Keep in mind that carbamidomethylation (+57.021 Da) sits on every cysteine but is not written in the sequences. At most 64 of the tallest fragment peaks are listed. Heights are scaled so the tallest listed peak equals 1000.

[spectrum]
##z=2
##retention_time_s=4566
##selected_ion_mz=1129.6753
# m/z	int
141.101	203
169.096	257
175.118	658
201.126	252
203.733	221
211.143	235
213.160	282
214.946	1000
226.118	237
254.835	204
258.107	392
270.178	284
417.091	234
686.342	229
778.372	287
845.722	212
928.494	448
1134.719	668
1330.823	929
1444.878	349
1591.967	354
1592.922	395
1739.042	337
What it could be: {"VLGLHFFNPVPVLPLVELVR": "90%"}
Molecular formula: C111H176N26O24; Monoisotopic mass: 2257.3351 Da; Error: +0.4 ppm; Explained intensity: 52%; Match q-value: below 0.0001; Measured neutral mass: 2257.336 Da
Explained peaks: y1 (175.118) | LP internal (211.143) | b2 (213.160) | b3 (270.178) | b8 (928.494) | y10 (1134.719) | y12 (1330.823) | y13 (1444.878) | y14 (1591.967) | y15 (1739.042)

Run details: The sample was obtained from Mycobacterium tuberculosis. Experimental condition: material: cells; medium: Middlebrook 7H9 with OADC; extract: whole-cell lysate, in-gel trypsin digest. enzyme=trypsin. Acquisition instrument: Q Exactive.